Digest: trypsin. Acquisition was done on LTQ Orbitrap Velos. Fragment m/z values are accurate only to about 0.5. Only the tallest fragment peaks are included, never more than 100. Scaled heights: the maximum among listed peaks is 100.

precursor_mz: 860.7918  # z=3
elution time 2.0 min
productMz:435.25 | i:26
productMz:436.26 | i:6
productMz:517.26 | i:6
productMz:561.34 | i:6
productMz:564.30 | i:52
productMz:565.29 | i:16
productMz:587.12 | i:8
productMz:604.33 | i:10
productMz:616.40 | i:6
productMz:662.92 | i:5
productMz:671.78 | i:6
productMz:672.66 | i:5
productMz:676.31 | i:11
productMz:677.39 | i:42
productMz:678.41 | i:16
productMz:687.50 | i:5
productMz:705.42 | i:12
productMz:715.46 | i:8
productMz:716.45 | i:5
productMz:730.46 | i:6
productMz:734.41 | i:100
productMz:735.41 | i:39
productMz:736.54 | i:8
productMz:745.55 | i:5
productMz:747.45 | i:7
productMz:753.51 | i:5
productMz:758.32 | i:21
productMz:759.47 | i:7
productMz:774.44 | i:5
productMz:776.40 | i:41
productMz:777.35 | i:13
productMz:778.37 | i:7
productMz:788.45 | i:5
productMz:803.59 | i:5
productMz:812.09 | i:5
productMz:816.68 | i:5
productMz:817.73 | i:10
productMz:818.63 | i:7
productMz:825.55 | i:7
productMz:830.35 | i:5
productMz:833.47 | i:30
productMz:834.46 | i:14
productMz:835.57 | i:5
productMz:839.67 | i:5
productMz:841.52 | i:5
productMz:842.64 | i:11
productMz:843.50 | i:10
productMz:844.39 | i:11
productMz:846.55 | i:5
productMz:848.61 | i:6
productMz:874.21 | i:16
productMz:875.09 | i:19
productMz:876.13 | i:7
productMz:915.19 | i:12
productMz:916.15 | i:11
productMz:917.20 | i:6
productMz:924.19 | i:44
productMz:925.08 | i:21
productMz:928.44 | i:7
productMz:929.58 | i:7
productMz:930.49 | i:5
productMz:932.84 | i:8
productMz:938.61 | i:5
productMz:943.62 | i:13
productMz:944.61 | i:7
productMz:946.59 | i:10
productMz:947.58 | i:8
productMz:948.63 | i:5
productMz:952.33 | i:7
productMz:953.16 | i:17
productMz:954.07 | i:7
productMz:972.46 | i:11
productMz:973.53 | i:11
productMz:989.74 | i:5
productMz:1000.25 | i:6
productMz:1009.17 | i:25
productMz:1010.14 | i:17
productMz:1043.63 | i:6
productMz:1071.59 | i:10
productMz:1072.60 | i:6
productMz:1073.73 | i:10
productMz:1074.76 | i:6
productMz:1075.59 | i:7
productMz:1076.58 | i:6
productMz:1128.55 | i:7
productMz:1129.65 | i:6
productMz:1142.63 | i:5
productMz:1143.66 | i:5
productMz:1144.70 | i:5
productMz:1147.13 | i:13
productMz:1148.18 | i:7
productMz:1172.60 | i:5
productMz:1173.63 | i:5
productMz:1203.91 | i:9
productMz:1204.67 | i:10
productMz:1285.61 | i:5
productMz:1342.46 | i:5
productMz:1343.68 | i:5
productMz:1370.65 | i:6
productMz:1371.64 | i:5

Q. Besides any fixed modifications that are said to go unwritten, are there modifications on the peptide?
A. Yes, it carries oxidation on M4.

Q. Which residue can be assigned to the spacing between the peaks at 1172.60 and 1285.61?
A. The residue mass of leucine or isoleucine (L/I) is 113.08, which matches the gap of 113.01.

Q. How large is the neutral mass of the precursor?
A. The neutral mass is 2579.354 Da, from (m/z − 1.00728) × 3.

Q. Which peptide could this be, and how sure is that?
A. {"LTEM(ox)ITAPVEALGYELVGIEFIR": "99%"}

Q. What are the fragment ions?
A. 435.25 is y3 | 564.30 is y4 | 677.39 is y5 | 734.41 is y6 | 833.47 is y7 | 946.59 is y8 | 1075.59 is y9 | 938.61 is y17++ | 604.33 is b5 | 776.40 is b7 | 972.46 is b9 | 1172.60 is b11 | 1285.61 is b12 | 924.19 is b17++ | 1009.17 is b19++ | 1073.73 is b20++ | 1147.13 is b21++ | 1203.91 is b22++ | 758.32 is b7-H2O | 915.19 is b17-H2O++ | 943.62 is b18-H2O++ | 436.26 is y3 isotope | 565.29 is y4 isotope | 678.41 is y5 isotope | 735.41 is y6 isotope | 759.47 is b7-H2O isotope | 777.35 is b7 isotope | 834.46 is y7 isotope | 1076.58 is y9 isotope | 1173.63 is b11 isotope

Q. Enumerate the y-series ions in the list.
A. y3, y4, y5, y6, y7, y8, y9 and y17.

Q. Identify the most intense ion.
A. m/z 734.41: y6, the last 6 residues (GIEFIR), charge 1+.